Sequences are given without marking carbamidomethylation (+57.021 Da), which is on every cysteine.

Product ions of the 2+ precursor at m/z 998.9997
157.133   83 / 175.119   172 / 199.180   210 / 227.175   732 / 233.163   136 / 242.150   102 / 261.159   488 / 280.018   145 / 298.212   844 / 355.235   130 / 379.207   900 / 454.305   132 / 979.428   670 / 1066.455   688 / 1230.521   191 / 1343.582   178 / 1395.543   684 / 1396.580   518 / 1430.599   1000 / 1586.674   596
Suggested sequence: ILAIGVSNYSPEQMDGFR
Probability: 90%
Calculated mass: 1995.9724 Da | Error: +6.2 ppm | Intensity explained: 72% | Order not shown by the fragments: G5-V6, N8-Y9, P11-D15, G16-F17
Ion assignments: y12 (1430.599) | y3 (379.207) | b3 (298.212) | b2 (227.175) | y9 (1066.455) | y8 (979.428) | y14 (1586.674) | a2 (199.180) | y11 (1343.582) | y1 (175.119) | int LAIG (355.235) | int AIG (242.150)

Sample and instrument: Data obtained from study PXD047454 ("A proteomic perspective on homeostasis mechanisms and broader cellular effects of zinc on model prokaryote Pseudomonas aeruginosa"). The sample under study is from Pseudomonas aeruginosa PAO1. Sample details: material: cells; medium: M9 minimal medium; time: 16 h (mid-log phase). The digesting enzyme was trypsin. Tandem mass spectra were obtained on Q Exactive.